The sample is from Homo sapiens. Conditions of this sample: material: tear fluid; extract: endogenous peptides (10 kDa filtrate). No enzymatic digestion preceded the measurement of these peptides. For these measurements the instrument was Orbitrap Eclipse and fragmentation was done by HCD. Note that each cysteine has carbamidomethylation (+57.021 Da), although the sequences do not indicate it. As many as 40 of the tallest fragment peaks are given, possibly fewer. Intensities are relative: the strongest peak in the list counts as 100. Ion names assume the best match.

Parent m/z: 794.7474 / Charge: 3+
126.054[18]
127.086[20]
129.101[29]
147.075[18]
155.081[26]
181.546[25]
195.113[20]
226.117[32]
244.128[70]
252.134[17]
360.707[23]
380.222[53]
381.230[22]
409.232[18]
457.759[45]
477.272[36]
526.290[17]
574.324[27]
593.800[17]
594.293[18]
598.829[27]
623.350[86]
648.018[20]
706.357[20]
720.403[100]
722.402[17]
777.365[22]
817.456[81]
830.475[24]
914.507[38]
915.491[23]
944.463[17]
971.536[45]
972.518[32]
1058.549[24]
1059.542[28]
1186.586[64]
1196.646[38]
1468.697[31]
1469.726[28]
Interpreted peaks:
127.086 → internal GP-CO
147.075 → y1
155.081 → internal GP
195.113 → internal PP
226.117 → y2-H2O
244.128 → y2
252.134 → internal GPP
360.707 → y7++
409.232 → y8++
457.759 → y9++
526.290 → y5
593.800 → b12++
598.829 → y12++
623.350 → y6
706.357 → b14++
720.403 → y7
817.456 → y8
914.507 → y9
971.536 → y10
1058.549 → b11
1186.586 → b12
1196.646 → y12
Peptide: KPQGPPPQGGNQPQGPPPPPGKPQ
Probability correct: 90%
PTMs: none
Chemical formula: C106H164N32O31
Calculated mass: 2381.2240 Da
Intensity explained: 64%
Bond coverage: 10 of 23
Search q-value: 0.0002